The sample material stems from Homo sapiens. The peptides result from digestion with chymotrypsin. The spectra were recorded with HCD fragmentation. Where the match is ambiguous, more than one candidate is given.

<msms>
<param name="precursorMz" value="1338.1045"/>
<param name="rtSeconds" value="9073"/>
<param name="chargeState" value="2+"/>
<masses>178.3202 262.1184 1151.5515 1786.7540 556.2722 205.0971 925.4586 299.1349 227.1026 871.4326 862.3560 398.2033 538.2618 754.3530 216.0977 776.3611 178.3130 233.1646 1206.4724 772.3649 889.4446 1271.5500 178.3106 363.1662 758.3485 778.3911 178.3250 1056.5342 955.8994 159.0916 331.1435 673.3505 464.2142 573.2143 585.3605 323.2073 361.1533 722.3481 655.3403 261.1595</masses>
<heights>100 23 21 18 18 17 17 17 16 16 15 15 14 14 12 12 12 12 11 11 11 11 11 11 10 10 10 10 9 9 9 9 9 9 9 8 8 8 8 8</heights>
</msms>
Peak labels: 205.0971 [y1+ +W] | 262.1184 [y2+ +G] | 363.1662 [y3+ +T] | 464.2142 [y4+ +T] | 1786.7540 [y18+] | 216.0977 [b2+ +SQ] | 673.3505 [b7+] | 776.3611 [b8+ +C] | 889.4446 [b9+ +L] | 299.1349 [b3-H2O+] | 398.2033 [b4-H2O+] | 556.2722 [b6-H2O+] | 655.3403 [b7-H2O+] | 758.3485 [b8-H2O+] | 871.4326 [b9-H2O+] | 361.1533 [internal-SAVC] | 573.2143 [internal-PSASDD] | 159.0916 [W immonium]
Ranking: {"SQTVSAVCLPSASDDFAAGTTCVTTGW": "90%"}
PTMs: none
Calculated mass: 2674.1891 Da
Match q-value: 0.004
Protein: Chymotrypsinogen A (P00766)
Protein positions: 115-141
Organism: Bos taurus
Residues whose order the peaks leave open: S1-Q2, T3-V7, P10-V23